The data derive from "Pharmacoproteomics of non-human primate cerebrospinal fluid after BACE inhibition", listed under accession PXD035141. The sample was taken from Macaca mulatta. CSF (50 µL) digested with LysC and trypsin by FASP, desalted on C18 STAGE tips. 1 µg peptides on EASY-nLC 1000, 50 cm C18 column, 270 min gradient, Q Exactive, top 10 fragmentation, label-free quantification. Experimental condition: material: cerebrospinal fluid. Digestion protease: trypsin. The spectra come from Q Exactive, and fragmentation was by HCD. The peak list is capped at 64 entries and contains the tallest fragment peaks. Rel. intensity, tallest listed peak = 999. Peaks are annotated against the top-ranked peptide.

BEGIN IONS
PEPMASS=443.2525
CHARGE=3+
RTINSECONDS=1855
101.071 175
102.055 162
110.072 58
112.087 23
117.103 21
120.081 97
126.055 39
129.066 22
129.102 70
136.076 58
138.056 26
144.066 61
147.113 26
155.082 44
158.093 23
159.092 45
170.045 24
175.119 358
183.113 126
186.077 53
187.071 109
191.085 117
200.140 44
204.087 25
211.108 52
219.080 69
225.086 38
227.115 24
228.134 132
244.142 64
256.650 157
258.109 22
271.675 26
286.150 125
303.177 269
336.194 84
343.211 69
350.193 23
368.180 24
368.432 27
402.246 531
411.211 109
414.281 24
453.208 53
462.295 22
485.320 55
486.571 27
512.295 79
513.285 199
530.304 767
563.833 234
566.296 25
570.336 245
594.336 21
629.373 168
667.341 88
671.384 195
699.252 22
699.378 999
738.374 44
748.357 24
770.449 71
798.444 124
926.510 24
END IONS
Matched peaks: immonium Q (101.071), immonium E (102.055), immonium R-17 (112.087), AG internal (129.066), y1-17 (158.093), y1 (175.119), GE internal (187.071), VQ-28 internal (200.140), b2-17 (227.115), VQ internal (228.134), b2 (244.142), AGE internal (258.109), y2-17 (286.150), y2 (303.177), b3 (343.211), b7^2 (350.193), y3 (402.246), y4-18 (512.295), b10^2 (513.285), y4 (530.304), b6 (570.336), y5 (629.373), a7 (671.384), b7 (699.378), a8 (770.449), b8 (798.444), b9 (926.510)
Best match: SRVVAGEVQVQR
Posterior probability: 0.99
Molecular formula: C55H98N20O18; Monoisotopic mass: 1326.7368 Da; Error: -0.8 ppm; Measured neutral mass: 1326.736 Da; Stretches of unproven order: S1-R2, V4-G6